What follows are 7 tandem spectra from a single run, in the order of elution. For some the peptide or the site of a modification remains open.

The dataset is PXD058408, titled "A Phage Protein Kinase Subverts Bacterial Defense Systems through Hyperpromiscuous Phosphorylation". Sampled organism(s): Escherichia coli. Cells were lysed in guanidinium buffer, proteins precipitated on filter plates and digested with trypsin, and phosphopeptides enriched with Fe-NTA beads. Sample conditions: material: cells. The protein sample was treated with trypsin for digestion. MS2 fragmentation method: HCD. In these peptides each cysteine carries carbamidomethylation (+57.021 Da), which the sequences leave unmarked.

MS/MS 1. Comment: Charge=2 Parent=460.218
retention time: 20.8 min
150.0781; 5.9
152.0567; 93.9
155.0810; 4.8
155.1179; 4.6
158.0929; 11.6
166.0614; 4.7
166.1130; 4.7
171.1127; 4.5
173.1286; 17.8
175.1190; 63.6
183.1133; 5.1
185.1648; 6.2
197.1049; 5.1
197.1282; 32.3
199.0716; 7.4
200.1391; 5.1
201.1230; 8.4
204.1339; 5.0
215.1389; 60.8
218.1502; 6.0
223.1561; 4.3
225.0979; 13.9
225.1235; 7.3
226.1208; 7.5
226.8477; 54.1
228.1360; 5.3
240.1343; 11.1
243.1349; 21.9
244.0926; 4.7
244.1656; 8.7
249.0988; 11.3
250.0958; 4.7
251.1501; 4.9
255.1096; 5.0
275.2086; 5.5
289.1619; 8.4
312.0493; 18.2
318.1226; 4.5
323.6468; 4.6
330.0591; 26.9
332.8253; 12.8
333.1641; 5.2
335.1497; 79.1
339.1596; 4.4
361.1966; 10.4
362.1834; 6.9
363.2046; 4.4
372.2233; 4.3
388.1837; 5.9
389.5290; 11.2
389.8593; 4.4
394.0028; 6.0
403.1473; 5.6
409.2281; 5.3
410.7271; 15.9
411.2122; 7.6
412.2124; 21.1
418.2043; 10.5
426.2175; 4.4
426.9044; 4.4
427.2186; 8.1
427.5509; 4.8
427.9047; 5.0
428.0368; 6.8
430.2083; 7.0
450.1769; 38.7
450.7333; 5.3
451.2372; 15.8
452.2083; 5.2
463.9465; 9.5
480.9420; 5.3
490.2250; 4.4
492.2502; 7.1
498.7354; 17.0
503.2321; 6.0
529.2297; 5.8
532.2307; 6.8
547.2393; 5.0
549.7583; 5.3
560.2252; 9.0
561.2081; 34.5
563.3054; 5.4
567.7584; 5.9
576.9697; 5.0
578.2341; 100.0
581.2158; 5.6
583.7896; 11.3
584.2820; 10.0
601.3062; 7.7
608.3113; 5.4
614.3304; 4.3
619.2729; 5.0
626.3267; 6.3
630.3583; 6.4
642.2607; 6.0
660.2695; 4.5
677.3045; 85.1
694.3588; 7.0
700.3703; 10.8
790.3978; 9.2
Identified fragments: y1 +R at 175.1190 | y2 +C at 335.1497 | y3 +D at 450.1769 | y4 +Q at 578.2341 | y5 +V at 677.3045 | y5++ at 339.1596 | y6 +L at 790.3978 | b2 +EL at 243.1349 | y1-NH3 at 158.0929 | y2-NH3 at 318.1226 | y4-H2O at 560.2252 | y4-NH3 at 561.2081 | y5-NH3 at 660.2695 | b2-H2O at 225.1235 | a2 at 215.1389 | int. VQ-CO at 200.1391 | int. VQ at 228.1360 | int. QD at 244.0926
Putative peptide: ELVQDCR
How sure: high, 99%
Formula: C36H62N12O14S | Calculated monoisotopic mass: 918.4229 Da | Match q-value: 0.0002 | Protein: Chaperone protein HscA (hscA, P0A6Z2) | Species: Escherichia coli

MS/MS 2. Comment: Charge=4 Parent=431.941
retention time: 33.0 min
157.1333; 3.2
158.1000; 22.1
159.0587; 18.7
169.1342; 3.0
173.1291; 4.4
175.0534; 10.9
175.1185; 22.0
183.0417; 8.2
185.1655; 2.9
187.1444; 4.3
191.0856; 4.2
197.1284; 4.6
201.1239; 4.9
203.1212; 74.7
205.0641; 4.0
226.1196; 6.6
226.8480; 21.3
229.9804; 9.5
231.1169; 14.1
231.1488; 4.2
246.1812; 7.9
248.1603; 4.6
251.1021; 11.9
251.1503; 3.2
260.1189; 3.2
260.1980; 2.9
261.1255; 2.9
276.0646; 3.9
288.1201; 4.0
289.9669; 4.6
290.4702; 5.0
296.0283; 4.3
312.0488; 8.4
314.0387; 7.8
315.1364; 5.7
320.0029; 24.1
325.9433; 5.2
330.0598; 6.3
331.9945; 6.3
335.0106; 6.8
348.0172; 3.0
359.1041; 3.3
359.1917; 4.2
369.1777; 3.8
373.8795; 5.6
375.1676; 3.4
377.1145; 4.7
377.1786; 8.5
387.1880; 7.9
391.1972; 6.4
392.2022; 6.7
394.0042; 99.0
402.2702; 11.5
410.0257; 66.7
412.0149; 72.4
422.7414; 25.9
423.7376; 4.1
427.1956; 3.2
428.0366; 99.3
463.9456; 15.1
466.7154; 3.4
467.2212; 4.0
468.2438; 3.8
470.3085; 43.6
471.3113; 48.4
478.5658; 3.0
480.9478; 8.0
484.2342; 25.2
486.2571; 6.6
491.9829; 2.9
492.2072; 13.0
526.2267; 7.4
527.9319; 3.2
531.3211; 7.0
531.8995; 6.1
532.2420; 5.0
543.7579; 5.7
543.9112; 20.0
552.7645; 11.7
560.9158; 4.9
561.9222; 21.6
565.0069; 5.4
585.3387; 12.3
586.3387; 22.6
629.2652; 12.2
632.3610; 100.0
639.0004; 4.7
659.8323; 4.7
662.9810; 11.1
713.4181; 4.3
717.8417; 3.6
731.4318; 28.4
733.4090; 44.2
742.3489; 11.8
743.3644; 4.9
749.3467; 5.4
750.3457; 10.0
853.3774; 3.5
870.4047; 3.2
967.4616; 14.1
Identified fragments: y1 +R at 175.1185 | y3 +SD at 377.1786 | y4 +D at 492.2072 | y5 +H at 629.2652 | y5++ at 315.1364 | y6 +I at 742.3489 | y7 +Q at 870.4047 | y8 +P at 967.4616 | y8++ at 484.2342 | y9++ +H at 552.7645 | y11++ +TI at 659.8323 | y12+++ +D at 478.5658 | y7-NH3 at 853.3774 | y7-NH3++ at 427.1956 | y9-H2O++ at 543.7579
Putative peptide: MCDTIHPQIHDSDR
How sure: fairly high, 90%
Formula: C69H109N23O25S2 | Calculated monoisotopic mass: 1723.7406 Da | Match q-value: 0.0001 | Protein: Glucans biosynthesis protein D (mdoD, Q8X9V1) | Species: Escherichia coli

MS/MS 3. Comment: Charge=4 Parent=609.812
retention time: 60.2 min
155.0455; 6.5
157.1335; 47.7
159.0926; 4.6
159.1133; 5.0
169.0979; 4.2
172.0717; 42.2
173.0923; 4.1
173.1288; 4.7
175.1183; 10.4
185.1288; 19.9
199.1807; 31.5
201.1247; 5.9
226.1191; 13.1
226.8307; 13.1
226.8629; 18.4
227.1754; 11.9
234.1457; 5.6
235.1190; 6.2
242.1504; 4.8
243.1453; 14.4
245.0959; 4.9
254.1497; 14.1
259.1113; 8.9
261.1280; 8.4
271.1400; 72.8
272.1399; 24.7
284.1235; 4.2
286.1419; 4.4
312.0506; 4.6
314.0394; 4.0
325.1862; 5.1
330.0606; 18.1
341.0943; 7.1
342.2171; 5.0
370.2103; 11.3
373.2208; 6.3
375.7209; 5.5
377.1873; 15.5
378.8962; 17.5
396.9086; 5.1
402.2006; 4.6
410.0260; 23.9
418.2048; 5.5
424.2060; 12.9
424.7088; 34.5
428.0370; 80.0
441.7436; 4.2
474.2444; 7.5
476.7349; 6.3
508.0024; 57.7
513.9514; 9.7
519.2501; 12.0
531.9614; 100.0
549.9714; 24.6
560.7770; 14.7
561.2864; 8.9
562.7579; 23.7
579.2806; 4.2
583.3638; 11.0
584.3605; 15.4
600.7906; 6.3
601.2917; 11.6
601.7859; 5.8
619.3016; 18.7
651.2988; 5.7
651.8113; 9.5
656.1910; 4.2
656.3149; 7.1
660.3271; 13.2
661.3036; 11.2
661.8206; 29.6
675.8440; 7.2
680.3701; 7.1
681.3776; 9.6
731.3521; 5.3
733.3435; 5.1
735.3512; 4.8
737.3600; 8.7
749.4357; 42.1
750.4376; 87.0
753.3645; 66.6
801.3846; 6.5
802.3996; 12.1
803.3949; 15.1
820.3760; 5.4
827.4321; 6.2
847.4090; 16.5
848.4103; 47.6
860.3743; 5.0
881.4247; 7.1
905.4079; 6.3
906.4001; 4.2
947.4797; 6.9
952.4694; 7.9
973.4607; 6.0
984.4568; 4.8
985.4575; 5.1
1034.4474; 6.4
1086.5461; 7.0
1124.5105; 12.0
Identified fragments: y1 +R at 175.1183 | y4 +GGE at 418.2048 | y5 +T at 519.2501 | y6 +H at 656.3149 | y7 +P at 753.3645 | y7++ at 377.1873 | y8 +Q at 881.4247 | y9 +A at 952.4694 | y9++ at 476.7349 | y11 +GD at 1124.5105 | y11++ at 562.7579 | y12++ +L at 619.3016 | y13++ +L at 675.8440 | y18++ at 984.4568 | y20+++ +NK at 737.3600 | b2 +IL at 227.1754 | b9 at 1086.5461 | y7-H2O at 735.3512 | y14-NH3++ at 731.3521 | a2 at 199.1807
Putative peptide: ILNKPM[Oxidation]NMQLLGDAQPHTGGER
How sure: low, 55%
Next best: ILNKPMNM[Oxidation]QLLGDAQPHTGGER (low, 40%)
Protein: ATP-dependent RNA helicase DeaD (deaD, Q8XA87) | Species: Escherichia coli

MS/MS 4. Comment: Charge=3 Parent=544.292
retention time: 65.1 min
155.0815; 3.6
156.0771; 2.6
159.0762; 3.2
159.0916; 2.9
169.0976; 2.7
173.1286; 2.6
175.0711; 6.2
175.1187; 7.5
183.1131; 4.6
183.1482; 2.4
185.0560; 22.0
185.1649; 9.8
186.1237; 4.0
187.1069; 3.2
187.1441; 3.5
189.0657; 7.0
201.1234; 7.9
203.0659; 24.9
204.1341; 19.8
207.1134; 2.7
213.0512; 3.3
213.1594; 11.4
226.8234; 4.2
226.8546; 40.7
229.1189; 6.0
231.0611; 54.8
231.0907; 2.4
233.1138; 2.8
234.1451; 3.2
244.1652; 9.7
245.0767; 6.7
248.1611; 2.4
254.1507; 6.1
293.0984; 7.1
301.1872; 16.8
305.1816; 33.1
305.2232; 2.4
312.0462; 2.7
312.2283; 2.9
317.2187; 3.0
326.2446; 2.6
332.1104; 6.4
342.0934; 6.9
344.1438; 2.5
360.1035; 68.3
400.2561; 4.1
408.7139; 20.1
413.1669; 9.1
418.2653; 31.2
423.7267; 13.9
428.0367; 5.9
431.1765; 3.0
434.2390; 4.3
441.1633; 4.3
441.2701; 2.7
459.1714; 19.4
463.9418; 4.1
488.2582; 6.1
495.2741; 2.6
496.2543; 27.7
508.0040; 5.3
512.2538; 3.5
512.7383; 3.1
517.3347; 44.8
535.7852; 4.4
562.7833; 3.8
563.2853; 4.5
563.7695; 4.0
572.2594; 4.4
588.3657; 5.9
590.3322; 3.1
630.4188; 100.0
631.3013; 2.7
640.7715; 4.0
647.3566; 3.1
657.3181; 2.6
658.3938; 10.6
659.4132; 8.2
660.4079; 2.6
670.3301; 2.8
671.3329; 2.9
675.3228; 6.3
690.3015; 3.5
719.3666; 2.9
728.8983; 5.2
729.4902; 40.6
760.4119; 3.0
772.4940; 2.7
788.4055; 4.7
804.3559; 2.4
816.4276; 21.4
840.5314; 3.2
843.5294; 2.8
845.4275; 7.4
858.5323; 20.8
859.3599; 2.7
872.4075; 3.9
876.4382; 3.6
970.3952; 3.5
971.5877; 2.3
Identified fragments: y2 +GK at 204.1341 | y3 +L at 317.2187 | y4 +T at 418.2653 | y6 +GL at 588.3657 | y7 +A at 659.4132 | y8 +L at 772.4940 | y9 +A at 843.5294 | y10 +Q at 971.5877 | y14++ at 728.8983 | b2 +SS at 175.0711 | b8 at 859.3599 | y2-H2O at 186.1237 | y2-NH3 at 187.1069 | y4-H2O at 400.2561 | y4-NH3++ at 201.1234
Putative peptide: SSYANHQALAGLTLGK
How sure: fairly high, 90%
Formula: C71H115N21O23 | Calculated monoisotopic mass: 1629.8475 Da | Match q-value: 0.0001 | Protein: NADPH-dependent 7-cyano-7-deazaguanine reductase (queF, Q8X6S9) | Species: Escherichia coli
Likely interfering peptide: DDEVIVLTGK, 2+, precursor 544.80. Ions: b2 at 231.0611 | y3 at 305.1816 | b3 at 360.1035 | b4 at 459.1714 | y5 at 517.3347 | b5 at 572.2594 | y6 at 630.4188 | y7 at 729.4902 | y8 at 858.5323

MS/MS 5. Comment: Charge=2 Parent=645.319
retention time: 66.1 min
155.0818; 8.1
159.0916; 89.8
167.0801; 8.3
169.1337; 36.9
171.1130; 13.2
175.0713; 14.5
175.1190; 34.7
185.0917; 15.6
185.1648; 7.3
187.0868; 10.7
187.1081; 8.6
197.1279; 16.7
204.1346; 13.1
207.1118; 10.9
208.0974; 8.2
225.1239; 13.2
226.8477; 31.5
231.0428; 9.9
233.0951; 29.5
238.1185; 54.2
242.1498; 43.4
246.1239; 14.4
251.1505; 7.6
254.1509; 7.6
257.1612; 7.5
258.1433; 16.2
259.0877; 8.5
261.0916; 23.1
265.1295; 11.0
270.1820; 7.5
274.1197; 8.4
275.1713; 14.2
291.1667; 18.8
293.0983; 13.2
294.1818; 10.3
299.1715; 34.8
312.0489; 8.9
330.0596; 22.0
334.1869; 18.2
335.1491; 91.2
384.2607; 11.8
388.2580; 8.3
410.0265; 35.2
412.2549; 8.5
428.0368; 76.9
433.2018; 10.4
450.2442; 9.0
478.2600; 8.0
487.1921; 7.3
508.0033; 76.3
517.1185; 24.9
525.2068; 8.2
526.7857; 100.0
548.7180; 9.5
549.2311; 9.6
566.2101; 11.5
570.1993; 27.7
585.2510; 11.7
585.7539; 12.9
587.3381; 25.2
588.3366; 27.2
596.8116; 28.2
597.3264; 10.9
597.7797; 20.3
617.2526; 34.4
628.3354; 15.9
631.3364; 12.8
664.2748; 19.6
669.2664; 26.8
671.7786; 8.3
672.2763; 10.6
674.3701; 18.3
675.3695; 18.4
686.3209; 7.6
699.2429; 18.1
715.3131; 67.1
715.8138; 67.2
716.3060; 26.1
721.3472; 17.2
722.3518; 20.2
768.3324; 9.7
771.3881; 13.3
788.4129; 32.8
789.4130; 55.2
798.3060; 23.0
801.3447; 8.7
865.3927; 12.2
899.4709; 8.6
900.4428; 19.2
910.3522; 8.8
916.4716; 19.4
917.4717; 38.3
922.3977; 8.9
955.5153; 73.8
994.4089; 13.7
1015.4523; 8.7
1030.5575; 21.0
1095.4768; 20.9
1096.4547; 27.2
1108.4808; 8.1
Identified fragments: y1 +R at 175.1190 | y5 at 587.3381 | y6 +S at 674.3701 | y7 +N at 788.4129 | y8 +Q at 916.4716 | b2 +EM at 261.0916 | y7-NH3 at 771.3881 | a2 at 233.0951
Putative peptide: EMLQNSPMALR
How sure: fairly high, 90%
Formula: C53H92N16O17S2 | Calculated monoisotopic mass: 1288.6268 Da | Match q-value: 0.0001 | Protein: 1,4-dihydroxy-2-naphthoyl-CoA synthase (menB, P0ABU0) | Species: Escherichia coli

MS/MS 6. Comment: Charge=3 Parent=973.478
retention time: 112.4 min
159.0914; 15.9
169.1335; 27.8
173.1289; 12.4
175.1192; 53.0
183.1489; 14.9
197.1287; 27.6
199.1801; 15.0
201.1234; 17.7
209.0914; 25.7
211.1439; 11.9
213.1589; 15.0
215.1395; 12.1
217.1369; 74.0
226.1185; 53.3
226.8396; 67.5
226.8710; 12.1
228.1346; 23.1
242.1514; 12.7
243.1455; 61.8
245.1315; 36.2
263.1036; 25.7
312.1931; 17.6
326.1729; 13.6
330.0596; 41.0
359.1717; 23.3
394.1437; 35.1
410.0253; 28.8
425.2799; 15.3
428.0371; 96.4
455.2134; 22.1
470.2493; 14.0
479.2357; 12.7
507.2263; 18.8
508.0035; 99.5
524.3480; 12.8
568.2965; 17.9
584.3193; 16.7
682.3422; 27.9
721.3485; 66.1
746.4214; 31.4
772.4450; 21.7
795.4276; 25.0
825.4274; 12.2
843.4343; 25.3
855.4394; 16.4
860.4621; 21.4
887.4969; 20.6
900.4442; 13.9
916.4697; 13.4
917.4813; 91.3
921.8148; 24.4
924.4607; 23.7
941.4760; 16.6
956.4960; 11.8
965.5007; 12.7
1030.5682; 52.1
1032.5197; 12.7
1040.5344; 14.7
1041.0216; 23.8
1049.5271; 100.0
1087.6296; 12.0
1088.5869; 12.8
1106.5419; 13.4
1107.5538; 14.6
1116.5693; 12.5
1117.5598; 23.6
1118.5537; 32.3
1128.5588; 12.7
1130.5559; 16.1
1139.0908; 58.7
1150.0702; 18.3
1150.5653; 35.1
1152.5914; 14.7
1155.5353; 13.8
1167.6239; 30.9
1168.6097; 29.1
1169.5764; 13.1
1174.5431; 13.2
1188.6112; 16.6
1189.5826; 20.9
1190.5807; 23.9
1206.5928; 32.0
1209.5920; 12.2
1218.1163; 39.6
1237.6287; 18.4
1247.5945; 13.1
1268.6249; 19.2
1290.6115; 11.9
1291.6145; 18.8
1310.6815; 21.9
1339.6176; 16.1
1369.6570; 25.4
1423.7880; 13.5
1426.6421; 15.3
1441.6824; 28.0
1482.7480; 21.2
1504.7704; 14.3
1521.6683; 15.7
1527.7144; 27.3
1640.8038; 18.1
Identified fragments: y1 +R at 175.1192 | y8 at 887.4969 | y10 +SL at 1087.6296 | y14 at 1504.7704 | y19++ at 1049.5271 | y20++ +N at 1106.5419 | y21++ +S at 1150.0702 | y22++ +I at 1206.5928 | y25+++ +DMI at 924.4607 | b2 +FD at 263.1036 | b3 +M at 394.1437 | b4 +I at 507.2263 | y19-H2O++ at 1040.5344 | y19-NH3++ at 1041.0216 | b8-H2O at 900.4442 | a4 at 479.2357 | y21++ isotope at 1150.5653
Putative peptide: FDMIISNPPFHDGMQTSLDAAQTLIR
How sure: fairly high, 90%
Formula: C128H200N34O40S2 | Calculated monoisotopic mass: 2917.4102 Da | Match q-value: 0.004 | Protein: Ribosomal RNA small subunit methyltransferase C (rsmC, Q8X510) | Species: Escherichia coli

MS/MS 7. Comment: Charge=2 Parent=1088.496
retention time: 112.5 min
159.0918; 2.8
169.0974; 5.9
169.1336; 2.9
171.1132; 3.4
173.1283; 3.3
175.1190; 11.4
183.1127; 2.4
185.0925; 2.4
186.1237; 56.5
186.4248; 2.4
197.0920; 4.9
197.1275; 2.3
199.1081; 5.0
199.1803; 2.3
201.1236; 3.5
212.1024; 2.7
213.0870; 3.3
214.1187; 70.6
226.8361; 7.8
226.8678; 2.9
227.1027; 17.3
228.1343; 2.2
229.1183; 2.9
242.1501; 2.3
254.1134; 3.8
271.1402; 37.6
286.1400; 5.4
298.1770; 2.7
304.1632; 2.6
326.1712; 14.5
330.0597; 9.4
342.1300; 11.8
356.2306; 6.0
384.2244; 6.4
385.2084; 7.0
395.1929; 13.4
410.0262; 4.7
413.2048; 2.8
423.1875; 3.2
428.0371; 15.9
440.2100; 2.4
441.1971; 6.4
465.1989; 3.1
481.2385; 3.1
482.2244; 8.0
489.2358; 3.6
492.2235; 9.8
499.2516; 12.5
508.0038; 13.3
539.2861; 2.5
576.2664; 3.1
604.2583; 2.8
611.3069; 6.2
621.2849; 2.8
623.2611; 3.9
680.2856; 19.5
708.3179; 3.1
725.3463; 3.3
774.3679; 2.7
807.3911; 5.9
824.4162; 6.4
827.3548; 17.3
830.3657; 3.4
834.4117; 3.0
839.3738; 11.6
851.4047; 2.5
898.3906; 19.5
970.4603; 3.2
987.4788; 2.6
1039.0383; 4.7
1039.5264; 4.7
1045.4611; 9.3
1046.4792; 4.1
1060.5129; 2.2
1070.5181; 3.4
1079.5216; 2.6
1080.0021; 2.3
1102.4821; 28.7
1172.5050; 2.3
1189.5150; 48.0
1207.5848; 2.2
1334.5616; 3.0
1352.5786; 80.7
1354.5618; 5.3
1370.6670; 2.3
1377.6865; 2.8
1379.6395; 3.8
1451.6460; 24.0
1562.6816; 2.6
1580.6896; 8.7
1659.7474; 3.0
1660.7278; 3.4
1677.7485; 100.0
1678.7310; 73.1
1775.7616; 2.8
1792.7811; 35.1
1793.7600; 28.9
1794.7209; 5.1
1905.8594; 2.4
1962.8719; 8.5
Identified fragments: y1 +R at 175.1190 | y2 +E at 304.1632 | y4 +GM at 492.2235 | y5 +M at 623.2611 | y6 +G at 680.2856 | y7 +F at 827.3548 | y8 +A at 898.3906 | y9 +F at 1045.4611 | y10 +G at 1102.4821 | y11 +S at 1189.5150 | y12 +Y at 1352.5786 | y13 +V at 1451.6460 | y14 +E at 1580.6896 | y15 +P at 1677.7485 | y15++ at 839.3738 | y16 +D at 1792.7811 | y17 +I at 1905.8594 | y18 +G at 1962.8719 | b2 +NV at 214.1187 | b3 +G at 271.1402 | b4 +I at 384.2244 | b5 +D at 499.2516 | b7 +PE at 725.3463 | b8 +V at 824.4162 | b9 +Y at 987.4788 | y12-H2O at 1334.5616 | y14-H2O at 1562.6816 | y15-NH3 at 1660.7278 | y15-H2O++ at 830.3657 | b2-NH3 at 197.0920 | b3-NH3 at 254.1134 | b5-H2O at 481.2385 | b5-NH3 at 482.2244 | b7-NH3 at 708.3179 | b8-NH3 at 807.3911 | b9-NH3 at 970.4603 | a2 at 186.1237 | a4 at 356.2306 | int. GI at 171.1132 | int. DP-CO at 185.0925 | int. PE-CO at 199.1081 | int. ID-CO at 201.1236 | int. DP at 213.0870 | int. PE at 227.1027 | int. ID at 229.1183 | int. GID at 286.1400 | int. IDP at 326.1712 | int. DPE at 342.1300 | int. VGID at 385.2084 | int. DPEV at 441.1971 | int. PEVY at 489.2358 | int. PEVYS at 576.2664
Putative peptide: NVGIDPEVYSGFAFGMGMER
How sure: high, 99%
Formula: C96H142N24O30S2 | Calculated monoisotopic mass: 2174.9765 Da | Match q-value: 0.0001 | Protein: Phenylalanine--tRNA ligase alpha subunit (pheS, P67037) | Species: Escherichia coli